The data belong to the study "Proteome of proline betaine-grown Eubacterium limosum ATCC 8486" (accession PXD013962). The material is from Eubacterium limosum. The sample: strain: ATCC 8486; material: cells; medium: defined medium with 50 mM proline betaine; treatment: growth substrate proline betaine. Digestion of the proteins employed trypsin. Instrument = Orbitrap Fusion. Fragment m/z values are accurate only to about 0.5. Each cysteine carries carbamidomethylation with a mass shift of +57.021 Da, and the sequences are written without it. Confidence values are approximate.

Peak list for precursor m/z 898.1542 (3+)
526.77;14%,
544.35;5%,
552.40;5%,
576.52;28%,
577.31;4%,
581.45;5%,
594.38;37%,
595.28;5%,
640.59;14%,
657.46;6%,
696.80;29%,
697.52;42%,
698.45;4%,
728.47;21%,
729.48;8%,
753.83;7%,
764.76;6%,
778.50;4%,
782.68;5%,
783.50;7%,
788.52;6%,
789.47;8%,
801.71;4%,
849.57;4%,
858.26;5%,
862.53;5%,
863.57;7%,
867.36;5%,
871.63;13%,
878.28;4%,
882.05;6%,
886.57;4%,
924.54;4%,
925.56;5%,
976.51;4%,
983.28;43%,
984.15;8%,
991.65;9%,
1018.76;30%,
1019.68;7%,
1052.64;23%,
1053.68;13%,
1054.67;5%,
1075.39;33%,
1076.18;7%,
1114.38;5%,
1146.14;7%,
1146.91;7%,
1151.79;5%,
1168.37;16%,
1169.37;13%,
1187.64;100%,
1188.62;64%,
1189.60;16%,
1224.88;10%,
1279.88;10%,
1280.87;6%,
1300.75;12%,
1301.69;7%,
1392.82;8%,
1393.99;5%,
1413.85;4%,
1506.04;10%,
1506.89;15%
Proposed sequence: FPLWLAPVQVQLIPVSDAHDAFTK, near certain
PTMs: none; Matched intensity: 69%; Bond coverage: 15 of 23; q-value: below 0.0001; Observed mass: 2691.441 Da; Order not shown by the fragments: F1-P2, P7-V8, P14-V15, S16-D17, A18-H19, A21-K24
Assigned peaks: y5 = 581.45 | y7 = 789.47 | y9 = 991.65 | y11 = 1187.64 | y11 2+ = 594.38 | y12 = 1300.75 | y13 = 1413.85 | y18 2+ = 983.28 | y19 2+ = 1018.76 | y20 2+ = 1075.39 | y21 2+ = 1168.37 | y22 2+ = 1224.88 | b4 = 544.35 | b5 = 657.46 | b6 = 728.47 | b8 = 924.54 | b9 = 1052.64 | b10 = 1151.79 | b10 2+ = 576.52 | b11 = 1279.88 | b11 2+ = 640.59 | b12 = 1392.82 | b12 2+ = 696.80 | b13 = 1506.04 | b20 2+ = 1114.38 | b6 isotope = 729.48 | b9 isotope = 1053.68 | y11 isotope = 1188.62 | b11 isotope = 1280.87 | y12 isotope = 1301.69 | b12 isotope = 1393.99